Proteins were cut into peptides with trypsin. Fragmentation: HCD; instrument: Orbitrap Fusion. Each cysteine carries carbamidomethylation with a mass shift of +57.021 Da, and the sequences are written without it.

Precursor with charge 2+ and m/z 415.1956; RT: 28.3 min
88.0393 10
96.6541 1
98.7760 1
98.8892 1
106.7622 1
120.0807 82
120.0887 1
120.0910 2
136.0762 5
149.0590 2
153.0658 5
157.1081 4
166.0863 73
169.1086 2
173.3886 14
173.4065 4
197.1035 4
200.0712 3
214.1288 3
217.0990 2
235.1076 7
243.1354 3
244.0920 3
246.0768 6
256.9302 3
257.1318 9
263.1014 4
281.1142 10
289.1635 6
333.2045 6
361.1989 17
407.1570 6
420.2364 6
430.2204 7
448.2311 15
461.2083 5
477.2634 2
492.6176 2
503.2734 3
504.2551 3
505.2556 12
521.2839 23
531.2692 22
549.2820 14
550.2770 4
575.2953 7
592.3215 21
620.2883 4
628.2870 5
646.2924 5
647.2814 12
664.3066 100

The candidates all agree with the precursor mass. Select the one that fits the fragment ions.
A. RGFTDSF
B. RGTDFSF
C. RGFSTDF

Choice C, RGFSTDF. Series b and y, matched ions: 4 for A, 3 for B and 7 for C.

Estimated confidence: 98%
Ion assignments:
88.0393  Imm-D
120.0807  Imm-F
166.0863  y1
197.1035  b2-NH3
214.1288  b2
217.0990  int. FS-H2O
235.1076  int. FS
263.1014  y2-H2O
281.1142  y2
333.2045  a3
361.1989  b3
420.2364  a4
430.2204  b4-H2O
448.2311  b4
521.2839  a5
531.2692  b5-H2O
549.2820  b5
646.2924  b6-H2O
647.2814  b6-NH3
664.3066  b6